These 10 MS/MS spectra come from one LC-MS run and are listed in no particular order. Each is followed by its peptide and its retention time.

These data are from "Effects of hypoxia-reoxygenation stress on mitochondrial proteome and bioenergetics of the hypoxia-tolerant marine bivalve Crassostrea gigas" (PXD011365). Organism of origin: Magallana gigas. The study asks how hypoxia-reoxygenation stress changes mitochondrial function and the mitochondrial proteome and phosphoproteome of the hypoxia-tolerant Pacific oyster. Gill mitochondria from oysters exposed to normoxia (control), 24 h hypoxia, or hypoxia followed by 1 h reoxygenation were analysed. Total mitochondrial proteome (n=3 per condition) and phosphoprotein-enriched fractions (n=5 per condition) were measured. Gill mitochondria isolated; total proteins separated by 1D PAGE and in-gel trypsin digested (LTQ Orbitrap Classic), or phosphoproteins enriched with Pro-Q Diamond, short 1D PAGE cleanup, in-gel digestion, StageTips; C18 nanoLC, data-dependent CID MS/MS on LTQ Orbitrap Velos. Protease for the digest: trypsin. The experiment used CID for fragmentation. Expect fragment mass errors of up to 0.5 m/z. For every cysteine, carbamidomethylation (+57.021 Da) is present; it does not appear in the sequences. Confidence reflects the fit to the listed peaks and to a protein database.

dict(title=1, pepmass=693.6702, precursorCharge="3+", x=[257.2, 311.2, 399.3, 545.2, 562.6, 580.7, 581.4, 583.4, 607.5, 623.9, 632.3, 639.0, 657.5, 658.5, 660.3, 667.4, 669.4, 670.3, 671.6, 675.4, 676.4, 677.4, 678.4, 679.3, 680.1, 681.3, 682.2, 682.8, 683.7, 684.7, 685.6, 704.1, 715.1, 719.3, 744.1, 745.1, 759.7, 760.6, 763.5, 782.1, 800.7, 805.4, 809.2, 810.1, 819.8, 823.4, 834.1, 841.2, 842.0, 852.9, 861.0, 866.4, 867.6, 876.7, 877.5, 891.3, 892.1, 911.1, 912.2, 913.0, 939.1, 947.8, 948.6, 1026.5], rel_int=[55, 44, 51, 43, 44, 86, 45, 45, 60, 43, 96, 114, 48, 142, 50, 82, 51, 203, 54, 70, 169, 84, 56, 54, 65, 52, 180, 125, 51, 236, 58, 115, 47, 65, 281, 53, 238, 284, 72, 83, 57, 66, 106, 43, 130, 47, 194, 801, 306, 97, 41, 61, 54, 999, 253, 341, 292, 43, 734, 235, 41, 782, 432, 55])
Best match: ANAAAYLQHLCFTDQDIK
Confidence: 99%
Assigned peaks: y14++ = 876.7; y13++ = 841.2; y16++ = 947.8; y15++ = 912.2; y12++ = 759.7; y17+++ = 670.3; b7-NH3+ = 658.5; y10++ = 639.0; b15++ = 852.9; y16+++ = 632.3; b7+ = 675.4; y6+ = 719.3; y7+ = 866.4; b11++ = 607.5; b3+ = 257.2; y8+ = 1026.5; b5+ = 399.3; b4-NH3+ = 311.2; b6-NH3+ = 545.2
RT (min): 102.2

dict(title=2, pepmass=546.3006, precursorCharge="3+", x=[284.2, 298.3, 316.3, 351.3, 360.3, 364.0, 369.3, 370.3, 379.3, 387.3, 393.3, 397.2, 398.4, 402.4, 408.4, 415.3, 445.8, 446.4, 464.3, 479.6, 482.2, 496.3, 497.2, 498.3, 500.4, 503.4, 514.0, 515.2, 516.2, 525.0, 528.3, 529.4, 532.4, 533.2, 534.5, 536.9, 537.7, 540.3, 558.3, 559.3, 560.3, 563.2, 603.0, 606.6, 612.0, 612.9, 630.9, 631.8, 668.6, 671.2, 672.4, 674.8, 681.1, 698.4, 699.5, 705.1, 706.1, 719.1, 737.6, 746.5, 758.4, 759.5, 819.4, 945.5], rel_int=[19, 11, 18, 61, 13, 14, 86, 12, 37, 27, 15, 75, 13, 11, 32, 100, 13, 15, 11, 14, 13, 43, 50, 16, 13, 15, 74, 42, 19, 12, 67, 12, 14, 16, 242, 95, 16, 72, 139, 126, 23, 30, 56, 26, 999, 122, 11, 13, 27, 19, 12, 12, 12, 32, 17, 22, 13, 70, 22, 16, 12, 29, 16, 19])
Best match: EATIPVGKDHTEVIK
Confidence: 95%
Assigned peaks: y11++ = 612.0; b4+ = 415.3; b4-H2O+ = 397.2; y9++ = 514.0; y13++ = 719.1; y11+++ = 408.4; y10++ = 563.2; b4-H2O+ isotope = 398.4
RT (min): 42.9

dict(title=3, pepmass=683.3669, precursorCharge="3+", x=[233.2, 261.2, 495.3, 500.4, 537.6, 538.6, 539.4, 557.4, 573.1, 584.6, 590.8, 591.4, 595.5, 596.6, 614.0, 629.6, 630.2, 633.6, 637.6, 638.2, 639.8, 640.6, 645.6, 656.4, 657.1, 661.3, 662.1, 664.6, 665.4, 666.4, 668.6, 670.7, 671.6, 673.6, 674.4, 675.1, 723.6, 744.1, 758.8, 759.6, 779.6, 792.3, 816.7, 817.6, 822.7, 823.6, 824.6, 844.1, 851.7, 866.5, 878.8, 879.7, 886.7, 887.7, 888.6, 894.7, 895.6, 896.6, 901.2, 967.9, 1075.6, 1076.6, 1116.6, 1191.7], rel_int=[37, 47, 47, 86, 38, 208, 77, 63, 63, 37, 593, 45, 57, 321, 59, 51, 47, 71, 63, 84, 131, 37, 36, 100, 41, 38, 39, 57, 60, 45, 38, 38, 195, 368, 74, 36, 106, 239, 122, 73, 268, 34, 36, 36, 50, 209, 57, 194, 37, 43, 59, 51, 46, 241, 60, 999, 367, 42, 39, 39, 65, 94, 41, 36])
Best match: LFTEAIM(ox)INPHSALLYAK
Confidence: 99%
Assigned peaks: y16++ = 894.7; y16-H2O+++ = 590.8; y16+++ = 596.6; y14++ = 779.6; y13++ = 744.1; y15++ = 844.1; y17-H2O+++ = 639.8; y9++ = 500.4; y11++ = 614.0; b2+ = 261.2; a2+ = 233.2
RT (min): 110.6

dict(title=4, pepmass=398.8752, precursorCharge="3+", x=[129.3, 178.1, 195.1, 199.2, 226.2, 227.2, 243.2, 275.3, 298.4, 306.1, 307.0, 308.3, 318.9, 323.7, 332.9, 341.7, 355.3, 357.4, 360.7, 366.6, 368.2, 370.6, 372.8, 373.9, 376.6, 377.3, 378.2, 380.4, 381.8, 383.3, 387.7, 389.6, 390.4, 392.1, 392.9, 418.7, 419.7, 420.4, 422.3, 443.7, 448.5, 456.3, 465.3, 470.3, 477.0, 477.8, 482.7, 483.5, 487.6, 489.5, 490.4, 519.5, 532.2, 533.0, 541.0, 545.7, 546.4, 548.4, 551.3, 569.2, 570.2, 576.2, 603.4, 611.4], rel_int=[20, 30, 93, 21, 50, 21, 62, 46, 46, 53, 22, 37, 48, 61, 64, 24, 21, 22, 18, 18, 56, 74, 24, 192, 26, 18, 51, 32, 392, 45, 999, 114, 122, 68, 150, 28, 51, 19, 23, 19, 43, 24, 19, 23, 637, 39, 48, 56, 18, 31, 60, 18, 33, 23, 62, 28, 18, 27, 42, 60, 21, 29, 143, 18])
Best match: NQGGVYSVDKK
Confidence: 99%
Assigned peaks: y9++ = 477.0; precursor-H2O+++ = 392.9; y3+ = 390.4; b2+ = 243.2; y2+ = 275.3; b5+ = 456.3
RT (min): 15.6

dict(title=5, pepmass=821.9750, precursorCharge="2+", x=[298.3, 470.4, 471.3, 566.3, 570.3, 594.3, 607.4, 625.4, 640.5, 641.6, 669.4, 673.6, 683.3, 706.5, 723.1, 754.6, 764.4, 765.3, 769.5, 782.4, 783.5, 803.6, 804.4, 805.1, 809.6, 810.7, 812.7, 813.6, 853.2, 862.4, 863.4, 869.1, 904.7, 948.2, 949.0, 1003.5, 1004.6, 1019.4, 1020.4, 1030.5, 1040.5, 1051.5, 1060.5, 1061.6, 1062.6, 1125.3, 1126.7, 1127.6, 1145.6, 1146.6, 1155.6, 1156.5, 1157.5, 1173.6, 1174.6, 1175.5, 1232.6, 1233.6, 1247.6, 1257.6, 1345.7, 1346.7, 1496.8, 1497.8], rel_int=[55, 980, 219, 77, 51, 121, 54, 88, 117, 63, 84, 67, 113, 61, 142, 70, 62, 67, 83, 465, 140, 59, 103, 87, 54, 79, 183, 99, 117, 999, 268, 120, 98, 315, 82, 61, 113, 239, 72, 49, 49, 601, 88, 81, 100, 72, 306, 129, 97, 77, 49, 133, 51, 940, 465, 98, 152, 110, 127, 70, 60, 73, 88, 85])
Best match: VVVISDNFEGIPLIK
Confidence: 99%
Assigned peaks: y4+ = 470.4; b11+ = 1173.6; b11+ isotope = 1174.6; y4+ isotope = 471.3; y11+ = 1232.6; y13++ = 723.1; b11-NH3+ = 1156.5; y6+ = 640.5; y11+ isotope = 1233.6; y10+ = 1145.6; b14+ = 1496.8; b10+ = 1060.5; b14+ isotope = 1497.8; y7+ = 769.5; y10+ isotope = 1146.6; y5-NH3+ = 566.3; y12++ = 673.6; y6+ isotope = 641.6; b9+ = 1003.5; y12+ = 1345.7; b3+ = 298.3; b11-NH3+ isotope = 1157.5; b11-H2O+ = 1155.6; y9+ = 1030.5
RT (min): 126.5

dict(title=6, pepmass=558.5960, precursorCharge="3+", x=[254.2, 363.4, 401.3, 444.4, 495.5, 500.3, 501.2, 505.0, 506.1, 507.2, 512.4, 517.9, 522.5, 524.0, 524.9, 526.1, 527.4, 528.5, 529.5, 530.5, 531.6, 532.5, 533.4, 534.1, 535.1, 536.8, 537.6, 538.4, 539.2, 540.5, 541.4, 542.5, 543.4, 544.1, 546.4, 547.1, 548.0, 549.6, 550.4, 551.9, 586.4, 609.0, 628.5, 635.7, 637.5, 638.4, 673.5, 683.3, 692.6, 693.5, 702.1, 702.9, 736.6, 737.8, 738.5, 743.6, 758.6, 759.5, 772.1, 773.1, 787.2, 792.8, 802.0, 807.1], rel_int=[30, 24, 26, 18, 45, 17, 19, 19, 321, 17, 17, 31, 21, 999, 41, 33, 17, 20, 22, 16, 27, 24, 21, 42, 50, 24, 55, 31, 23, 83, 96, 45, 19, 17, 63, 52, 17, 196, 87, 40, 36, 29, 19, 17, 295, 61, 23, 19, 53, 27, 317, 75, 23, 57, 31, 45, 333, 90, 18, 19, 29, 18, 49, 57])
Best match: ASLEGNLSNCHCLAK
Confidence: 99%
Assigned peaks: b10++ = 524.0; y13++ = 758.6; y13+++ = 506.1; y12++ = 702.1; y11++ = 637.5; y14++ = 802.0; b4+ = 401.3
RT (min): 46.9

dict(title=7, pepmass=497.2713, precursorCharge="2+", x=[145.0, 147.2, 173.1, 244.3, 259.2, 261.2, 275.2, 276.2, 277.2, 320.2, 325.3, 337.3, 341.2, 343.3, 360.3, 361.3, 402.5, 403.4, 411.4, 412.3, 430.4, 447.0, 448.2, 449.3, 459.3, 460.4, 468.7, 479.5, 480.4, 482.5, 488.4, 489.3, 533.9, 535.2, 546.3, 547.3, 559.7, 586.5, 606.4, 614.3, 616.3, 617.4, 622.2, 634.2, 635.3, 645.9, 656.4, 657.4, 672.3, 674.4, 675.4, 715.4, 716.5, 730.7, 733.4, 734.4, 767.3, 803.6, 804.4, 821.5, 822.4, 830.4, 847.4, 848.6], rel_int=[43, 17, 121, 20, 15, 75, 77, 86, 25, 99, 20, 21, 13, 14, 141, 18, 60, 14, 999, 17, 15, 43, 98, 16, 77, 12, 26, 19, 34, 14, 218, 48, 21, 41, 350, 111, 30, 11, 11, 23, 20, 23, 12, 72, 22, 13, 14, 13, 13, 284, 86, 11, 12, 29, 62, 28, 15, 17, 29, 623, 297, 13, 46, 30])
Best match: TAFQSVVNK
Confidence: 99%
Assigned peaks: y7++ = 411.4; y7+ = 821.5; y5+ = 546.3; y7+ isotope = 822.4; y6+ = 674.4; precursor-H2O++ = 488.4; y3+ = 360.3; b2+ = 173.1; y5+ isotope = 547.3; b3+ = 320.2; b4+ = 448.2; y6+ isotope = 675.4; y4+ = 459.3; y2+ = 261.2; b6+ = 634.2; b7+ = 733.4; b8+ = 847.4; a2+ = 145.0; b5+ = 535.2; b8+ isotope = 848.6; y7-NH3+ = 804.4; b7+ isotope = 734.4; b6-NH3+ = 617.4; b6+ isotope = 635.3; b6-H2O+ = 616.3; y3+ isotope = 361.3; b4+ isotope = 449.3; y4+ isotope = 460.4
RT (min): 39.5

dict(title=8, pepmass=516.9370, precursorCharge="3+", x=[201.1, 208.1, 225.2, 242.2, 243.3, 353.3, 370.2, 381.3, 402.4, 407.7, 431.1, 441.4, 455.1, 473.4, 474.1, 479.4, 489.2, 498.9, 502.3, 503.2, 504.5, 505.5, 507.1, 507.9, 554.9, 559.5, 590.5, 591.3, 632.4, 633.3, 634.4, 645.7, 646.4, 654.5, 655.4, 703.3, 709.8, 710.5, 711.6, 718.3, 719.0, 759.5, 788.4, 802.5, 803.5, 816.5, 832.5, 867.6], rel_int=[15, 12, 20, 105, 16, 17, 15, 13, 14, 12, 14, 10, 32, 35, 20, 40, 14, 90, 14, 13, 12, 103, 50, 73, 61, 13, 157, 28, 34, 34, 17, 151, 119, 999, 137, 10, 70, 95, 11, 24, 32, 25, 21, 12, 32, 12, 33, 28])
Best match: LQQAAEAYKELER
Confidence: 95%
Assigned peaks: y11++ = 654.5; y10++ = 590.5; y11-H2O++ or y11-NH3++ = 645.7; b2+ = 242.2; y9++ = 554.9; y12+++ = 479.4; y7++ = 455.1; y12++ = 718.3
RT (min): 58.4

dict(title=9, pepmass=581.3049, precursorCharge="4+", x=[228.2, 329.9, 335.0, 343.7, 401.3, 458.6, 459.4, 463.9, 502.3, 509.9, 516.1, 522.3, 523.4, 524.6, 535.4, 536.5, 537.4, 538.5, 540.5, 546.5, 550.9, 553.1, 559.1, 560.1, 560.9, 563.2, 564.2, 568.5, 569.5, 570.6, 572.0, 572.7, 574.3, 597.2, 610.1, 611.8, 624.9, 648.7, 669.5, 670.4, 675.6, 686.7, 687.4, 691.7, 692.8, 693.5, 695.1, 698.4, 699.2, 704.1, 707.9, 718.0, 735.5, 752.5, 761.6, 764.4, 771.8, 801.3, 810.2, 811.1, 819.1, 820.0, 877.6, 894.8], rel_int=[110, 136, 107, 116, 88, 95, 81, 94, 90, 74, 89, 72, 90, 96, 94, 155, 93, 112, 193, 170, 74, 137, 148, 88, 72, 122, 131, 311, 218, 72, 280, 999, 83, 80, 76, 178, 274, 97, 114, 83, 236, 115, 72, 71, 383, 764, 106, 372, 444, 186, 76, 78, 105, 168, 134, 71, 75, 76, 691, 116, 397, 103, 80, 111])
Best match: VKPDFVDDGTLSRDEIIFQK
Confidence: 99%
Assigned peaks: y18+++ = 699.2; y14++ = 819.1; y9++ = 568.5; y10++ = 624.9; y11++ = 675.6; y12++ = 704.1; y13++ = 761.6; b6++ = 343.7; b6-NH3+ = 669.5; b16++ = 894.8; b2+ = 228.2; y4+ = 535.4; b7++ = 401.3; b7+ = 801.3; b14-H2O++ = 764.4
RT (min): 100.7

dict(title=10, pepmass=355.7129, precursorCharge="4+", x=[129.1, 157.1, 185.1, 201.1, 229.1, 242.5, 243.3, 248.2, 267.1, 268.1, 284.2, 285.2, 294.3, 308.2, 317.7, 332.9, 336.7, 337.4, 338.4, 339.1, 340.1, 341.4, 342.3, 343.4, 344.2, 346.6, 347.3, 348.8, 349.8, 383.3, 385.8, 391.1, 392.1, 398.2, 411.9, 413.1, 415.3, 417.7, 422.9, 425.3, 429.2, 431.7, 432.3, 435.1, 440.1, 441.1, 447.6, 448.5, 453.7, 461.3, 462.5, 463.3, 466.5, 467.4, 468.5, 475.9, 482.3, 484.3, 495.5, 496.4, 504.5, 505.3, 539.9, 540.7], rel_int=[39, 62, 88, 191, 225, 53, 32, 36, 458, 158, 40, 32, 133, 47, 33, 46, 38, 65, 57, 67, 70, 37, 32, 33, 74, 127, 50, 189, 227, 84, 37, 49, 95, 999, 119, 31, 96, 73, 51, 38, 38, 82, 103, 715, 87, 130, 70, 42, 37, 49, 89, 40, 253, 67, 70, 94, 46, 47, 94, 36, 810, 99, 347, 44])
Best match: VELAGASKPAIVHK
Confidence: 99%
Assigned peaks: y12+++ = 398.2; y10++ = 504.5; y11++ = 539.9; b2+ = 229.1; a2+ = 201.1; y13+++ = 441.1; y9++ = 475.9; y8++ = 440.1; y3+ = 383.3
RT (min): 30.9